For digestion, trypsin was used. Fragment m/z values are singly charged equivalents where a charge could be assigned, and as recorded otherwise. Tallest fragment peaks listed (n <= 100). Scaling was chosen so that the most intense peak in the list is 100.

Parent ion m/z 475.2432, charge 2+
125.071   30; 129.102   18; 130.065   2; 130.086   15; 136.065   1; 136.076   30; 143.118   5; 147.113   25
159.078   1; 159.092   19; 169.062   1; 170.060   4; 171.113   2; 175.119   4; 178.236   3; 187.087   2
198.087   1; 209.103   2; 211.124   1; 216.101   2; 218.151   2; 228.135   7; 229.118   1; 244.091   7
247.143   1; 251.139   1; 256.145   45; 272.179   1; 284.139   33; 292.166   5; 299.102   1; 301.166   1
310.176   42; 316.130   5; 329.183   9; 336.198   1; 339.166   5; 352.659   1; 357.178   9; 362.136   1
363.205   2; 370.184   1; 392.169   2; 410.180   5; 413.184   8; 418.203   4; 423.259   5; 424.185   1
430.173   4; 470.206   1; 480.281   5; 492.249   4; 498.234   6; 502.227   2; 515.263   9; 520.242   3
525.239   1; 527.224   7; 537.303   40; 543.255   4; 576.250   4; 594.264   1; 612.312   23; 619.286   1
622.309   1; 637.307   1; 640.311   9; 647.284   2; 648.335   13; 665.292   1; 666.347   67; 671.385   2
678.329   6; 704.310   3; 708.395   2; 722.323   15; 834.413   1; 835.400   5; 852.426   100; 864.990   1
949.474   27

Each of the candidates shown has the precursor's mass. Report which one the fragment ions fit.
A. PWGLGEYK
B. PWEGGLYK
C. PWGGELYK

Option B.

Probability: 99%
Peak labels:
| m/z | ion |
|---|---|
| 147.113 | y1 |
| 310.176 | y2 |
| 423.259 | y3 |
| 480.281 | y4 |
| 537.303 | y5 |
| 666.347 | y6 |
| 852.426 | y7 |
| 284.139 | b2 |
| 413.184 | b3 |
| 470.206 | b4 |
| 527.224 | b5 |
| 640.311 | b6 |
| 129.102 | y1-H2O |
| 130.086 | y1-NH3 |
| 292.166 | y2-H2O |
| 648.335 | y6-H2O |
| 834.413 | y7-H2O |
| 835.400 | y7-NH3 |
| 418.203 | y7-NH3^2 |
| 256.145 | a2 |
| 612.312 | a6 |
| 949.474 | prec |
| 143.118 | int. GL-CO |
| 171.113 | int. GL |
| 228.135 | int. GGL |
| 244.091 | int. EGG |
| 316.130 | int. WE |
| 357.178 | int. EGGL |
| 430.173 | int. WEGG |
| 136.076 | imm. Y |
| 159.092 | imm. W |